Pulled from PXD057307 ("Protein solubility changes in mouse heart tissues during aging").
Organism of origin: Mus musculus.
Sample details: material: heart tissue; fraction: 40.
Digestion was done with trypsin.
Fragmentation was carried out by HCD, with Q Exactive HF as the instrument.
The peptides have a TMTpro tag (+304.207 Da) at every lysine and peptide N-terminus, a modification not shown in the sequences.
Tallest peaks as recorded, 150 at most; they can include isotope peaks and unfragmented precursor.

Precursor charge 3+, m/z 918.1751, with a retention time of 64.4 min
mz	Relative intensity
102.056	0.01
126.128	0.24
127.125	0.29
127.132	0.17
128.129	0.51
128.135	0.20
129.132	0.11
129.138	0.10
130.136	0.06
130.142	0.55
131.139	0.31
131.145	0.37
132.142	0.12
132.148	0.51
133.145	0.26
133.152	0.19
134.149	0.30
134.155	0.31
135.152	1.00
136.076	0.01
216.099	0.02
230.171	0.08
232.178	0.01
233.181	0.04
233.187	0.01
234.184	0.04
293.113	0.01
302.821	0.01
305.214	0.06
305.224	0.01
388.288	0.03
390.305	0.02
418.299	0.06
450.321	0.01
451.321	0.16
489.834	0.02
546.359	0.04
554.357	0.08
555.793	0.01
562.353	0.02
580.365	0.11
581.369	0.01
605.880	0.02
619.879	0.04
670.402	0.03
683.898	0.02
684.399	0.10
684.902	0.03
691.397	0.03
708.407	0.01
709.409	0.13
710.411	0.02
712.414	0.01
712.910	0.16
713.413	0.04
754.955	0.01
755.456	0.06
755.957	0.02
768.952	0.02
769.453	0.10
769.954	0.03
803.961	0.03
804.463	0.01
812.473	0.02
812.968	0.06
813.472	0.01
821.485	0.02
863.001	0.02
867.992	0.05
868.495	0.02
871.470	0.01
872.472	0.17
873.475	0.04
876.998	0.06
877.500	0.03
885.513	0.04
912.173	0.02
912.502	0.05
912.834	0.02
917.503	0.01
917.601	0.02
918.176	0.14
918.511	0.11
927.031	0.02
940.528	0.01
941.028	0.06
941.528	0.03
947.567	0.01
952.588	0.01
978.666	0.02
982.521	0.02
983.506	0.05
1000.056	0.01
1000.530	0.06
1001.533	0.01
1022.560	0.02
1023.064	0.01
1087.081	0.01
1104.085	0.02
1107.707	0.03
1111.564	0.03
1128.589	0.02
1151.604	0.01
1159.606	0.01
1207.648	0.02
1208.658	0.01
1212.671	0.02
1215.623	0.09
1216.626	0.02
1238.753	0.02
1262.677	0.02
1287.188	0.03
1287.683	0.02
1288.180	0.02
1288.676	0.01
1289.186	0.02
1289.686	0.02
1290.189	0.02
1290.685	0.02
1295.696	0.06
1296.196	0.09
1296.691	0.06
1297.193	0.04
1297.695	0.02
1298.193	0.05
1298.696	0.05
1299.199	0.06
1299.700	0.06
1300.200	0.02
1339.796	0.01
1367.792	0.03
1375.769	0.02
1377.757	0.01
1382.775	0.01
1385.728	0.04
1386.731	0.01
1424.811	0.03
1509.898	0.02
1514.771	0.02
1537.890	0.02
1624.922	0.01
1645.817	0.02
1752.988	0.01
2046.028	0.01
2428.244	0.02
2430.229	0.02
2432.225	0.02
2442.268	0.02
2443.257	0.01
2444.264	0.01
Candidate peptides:
#1 LQKEMEGLSQQYEEK, 0.99
Modified residues: only the fixed ones | Chemical formula: C102[13C]21H201N23[15N]6O38S | Calculated monoisotopic mass: 2751.4935 Da | Precursor error: +3.6 ppm | Explained intensity: 85% | Source protein: Myosin-11 (Myh11, O08638) | Taxon: Mus musculus | Observed mass: 2751.503 Da
What each peak is: 102.056 = imm E | 126.128 = reporter ion | 127.125 = reporter ion | 127.132 = reporter ion | 128.129 = reporter ion | 128.135 = reporter ion | 129.132 = reporter ion | 129.138 = reporter ion | 130.136 = reporter ion | 130.142 = reporter ion | 131.139 = reporter ion | 131.145 = reporter ion | 132.142 = reporter ion | 132.148 = reporter ion | 133.145 = reporter ion | 133.152 = reporter ion | 134.149 = reporter ion | 134.155 = reporter ion | 135.152 = reporter ion | 136.076 = imm Y | 216.099 = internal SQ | 293.113 = internal YE | 305.214 = cleaved tag | 390.305 = a1 | 418.299 = b1 | 451.321 = y1 | 489.834 = b3(2+) | 546.359 = b2 | 554.357 = b4(2+) | 555.793 = y6-H2O(2+) | 562.353 = y2-H2O | 580.365 = y2 | 581.369 = y2 isotope | 619.879 = b5(2+) | 684.399 = b6(2+) | 684.902 = b6(2+) isotope | 691.397 = y3-H2O | 709.409 = y3 | 710.411 = y3 isotope | 712.910 = b7(2+) | 713.413 = b7(2+) isotope | 769.453 = b8(2+) | 769.954 = b8(2+) isotope | 803.961 = b9-H2O(2+) | 804.463 = b9-H2O(2+) isotope | 812.968 = b9(2+) | 813.472 = b9(2+) isotope | 867.992 = b10-H2O(2+) | 868.495 = b10-H2O(2+) isotope | 872.472 = y4 | 873.475 = y4 isotope | 876.998 = b10(2+) | 877.500 = b10(2+) isotope | 912.173 = prec-H2O(3+) | 912.502 = prec-NH3(3+) | 912.834 = prec-NH3(3+) isotope | 918.176 = prec(3+) | 918.511 = prec(3+) isotope | 941.028 = b11(2+) | 941.528 = b11(2+) isotope | 978.666 = b3 | 982.521 = y5-H2O | 983.506 = y5-NH3 | 1000.530 = y5 | 1001.533 = y5 isotope | 1022.560 = b12(2+) | 1023.064 = b12(2+) isotope | 1087.081 = b13(2+) | 1104.085 = y13(2+) | 1107.707 = b4 | 1111.564 = y6-NH3 | 1128.589 = y6 | 1151.604 = b14(2+) | 1159.606 = y14-NH3(2+) | 1215.623 = y7 | 1216.626 = y7 isotope | 1238.753 = b5 | 1339.796 = a6 | 1367.792 = b6 | 1385.728 = y9 | 1386.731 = y9 isotope | 1424.811 = b7 | 1509.898 = a8 | 1514.771 = y10 | 1537.890 = b8 | 1624.922 = b9 | 1645.817 = y11 | 1752.988 = b10